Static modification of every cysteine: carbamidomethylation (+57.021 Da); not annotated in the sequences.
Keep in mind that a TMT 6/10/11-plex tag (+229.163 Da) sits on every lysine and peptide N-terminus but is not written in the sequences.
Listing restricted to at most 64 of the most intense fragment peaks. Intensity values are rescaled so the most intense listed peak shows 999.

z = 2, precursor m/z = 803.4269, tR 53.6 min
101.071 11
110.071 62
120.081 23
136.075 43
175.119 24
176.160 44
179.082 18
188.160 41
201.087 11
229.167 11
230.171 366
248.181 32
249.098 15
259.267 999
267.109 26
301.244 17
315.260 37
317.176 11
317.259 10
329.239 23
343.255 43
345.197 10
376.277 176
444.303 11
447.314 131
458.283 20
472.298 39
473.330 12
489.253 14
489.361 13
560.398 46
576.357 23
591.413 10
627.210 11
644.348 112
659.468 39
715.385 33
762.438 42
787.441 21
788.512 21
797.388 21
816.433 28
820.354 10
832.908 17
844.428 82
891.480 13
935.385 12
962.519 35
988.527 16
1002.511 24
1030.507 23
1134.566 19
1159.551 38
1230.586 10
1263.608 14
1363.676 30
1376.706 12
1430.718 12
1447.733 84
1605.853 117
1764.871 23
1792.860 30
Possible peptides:
#1 LEGDAEWEAK (near certain)
Chemical formula: C66[13C]8H114N14[15N]2O23
Monoisotopic mass: 1604.8452 Da
Precursor mass error: -3.7 ppm
Intensity explained: 43%
Backbone bonds with an ion: 8 of 9
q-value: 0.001
Source protein: Elongation factor Tu (tuf, P33166)
Protein's organism: Bacillus subtilis
Precursor neutral mass: 1604.839 Da
Cleavage: one end was not made by the enzyme
Peak annotations:
376.277: y1
447.314: y2
576.357: y3
762.438: y4
891.480: y5
962.519: y6
1134.566: y8
1263.608: y9
343.255: b1
472.298: b2
644.348: b4
715.385: b5
844.428: b6
1030.507: b7
1159.551: b8
1230.586: b9
315.260: a1
444.303: a2
816.433: a6
1002.511: a7
1605.853: precursor
230.171: whole tag

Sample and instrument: Sample: Bacillus subtilis PY79. Sample conditions: strain: PY79; material: mature spores; extract: high pH reversed-phase peptide fraction; fraction: 1. Protein cleavage by trypsin. The instrument used was Orbitrap Fusion.